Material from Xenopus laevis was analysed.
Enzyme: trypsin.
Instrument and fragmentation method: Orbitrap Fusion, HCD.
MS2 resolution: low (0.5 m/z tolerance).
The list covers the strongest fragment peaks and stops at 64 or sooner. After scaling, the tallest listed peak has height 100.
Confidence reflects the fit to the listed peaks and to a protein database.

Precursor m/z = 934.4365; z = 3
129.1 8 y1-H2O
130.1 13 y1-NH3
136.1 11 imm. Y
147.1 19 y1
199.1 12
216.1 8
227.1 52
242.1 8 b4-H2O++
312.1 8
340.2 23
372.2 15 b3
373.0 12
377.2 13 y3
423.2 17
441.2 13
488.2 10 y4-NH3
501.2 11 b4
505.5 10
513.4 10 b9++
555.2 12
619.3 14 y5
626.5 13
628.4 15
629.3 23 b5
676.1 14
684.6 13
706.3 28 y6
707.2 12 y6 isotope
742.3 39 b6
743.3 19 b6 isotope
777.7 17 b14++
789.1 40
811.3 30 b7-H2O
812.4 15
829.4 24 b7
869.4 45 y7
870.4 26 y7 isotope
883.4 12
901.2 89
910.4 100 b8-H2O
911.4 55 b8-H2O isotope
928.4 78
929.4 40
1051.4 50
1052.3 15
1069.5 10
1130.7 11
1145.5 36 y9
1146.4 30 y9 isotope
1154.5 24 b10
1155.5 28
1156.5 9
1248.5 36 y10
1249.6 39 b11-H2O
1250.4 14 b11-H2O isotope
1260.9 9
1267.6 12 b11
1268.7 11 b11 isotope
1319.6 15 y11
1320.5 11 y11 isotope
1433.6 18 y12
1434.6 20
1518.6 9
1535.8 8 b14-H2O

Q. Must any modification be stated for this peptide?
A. No reportable modification.

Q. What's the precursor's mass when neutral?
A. 2800.288 Da, from (m/z − 1.00728) × 3.

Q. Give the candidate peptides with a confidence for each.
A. AYHEQLSVPEITNACFEYSNQMVK
Probability correct: 99%
Lower-ranked matches: none in contention

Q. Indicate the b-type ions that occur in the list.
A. b3, b4, b5, b6, b7, b9, b10, b11 and b14.

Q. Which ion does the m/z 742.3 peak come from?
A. The peak at m/z 742.3 is assigned to b6, which represents the first 6 residues (AYHEQL), charge 1+.

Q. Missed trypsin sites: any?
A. There are none.